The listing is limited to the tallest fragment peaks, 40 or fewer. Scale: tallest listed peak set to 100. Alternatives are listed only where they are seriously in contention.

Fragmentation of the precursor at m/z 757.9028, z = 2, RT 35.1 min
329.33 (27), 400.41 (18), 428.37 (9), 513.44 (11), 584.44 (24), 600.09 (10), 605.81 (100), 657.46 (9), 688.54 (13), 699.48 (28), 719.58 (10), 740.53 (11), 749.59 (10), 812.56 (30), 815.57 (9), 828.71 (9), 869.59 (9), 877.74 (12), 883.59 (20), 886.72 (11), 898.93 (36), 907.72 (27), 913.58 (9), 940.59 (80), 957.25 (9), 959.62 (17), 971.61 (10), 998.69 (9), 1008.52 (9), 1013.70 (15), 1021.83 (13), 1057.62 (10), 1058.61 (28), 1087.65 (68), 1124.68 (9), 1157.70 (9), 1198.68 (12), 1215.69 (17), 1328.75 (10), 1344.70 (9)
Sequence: VAEQFGALDALAPGR
P(correct): 99%
Chemical formula: C67H107N19O21
Precursor mass error: +1.4 ppm
Matched intensity: 46%
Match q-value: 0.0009
Measured neutral mass: 1513.791 Da
Order not shown by the fragments: V1-A2, P13-R15
Ion assignments:
329.33 27 y3
400.41 18 y4
428.37 9 b4
513.44 11 y5
584.44 24 y6
600.09 10 n/a
605.81 100 n/a
657.46 9 n/a
688.54 13 n/a
699.48 28 y7
719.58 10 n/a
740.53 11 n/a
749.59 10 n/a
812.56 30 y8
815.57 9 n/a
828.71 9 n/a
869.59 9 n/a
877.74 12 n/a
883.59 20 y9
886.72 11 n/a
898.93 36 n/a
907.72 27 n/a
913.58 9 b9-H2O
940.59 80 y10
957.25 9 n/a
959.62 17 n/a
971.61 10 n/a
998.69 9 n/a
1008.52 9 n/a
1013.70 15 n/a
1021.83 13 n/a
1057.62 10 n/a
1058.61 28 n/a
1087.65 68 y11
1124.68 9 n/a
1157.70 9 n/a
1198.68 12 y12-NH3
1215.69 17 y12
1328.75 10 n/a
1344.70 9 y13

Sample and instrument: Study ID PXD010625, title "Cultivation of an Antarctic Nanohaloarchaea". Sample conditions: run type: fraction series; organism: Candidatus Nanohaloarchaeum antarcticus with Halorubrum lacusprofundi (enrichment co-culture); material: cells (whole cell protein extract); extract: SDS-PAGE gel slice, in-gel trypsin digest; fraction: gel slice below 52 kDa. Proteolytic enzyme: trypsin. These spectra were measured on Orbitrap Fusion Lumos. MS2 resolution: low (0.5 m/z tolerance).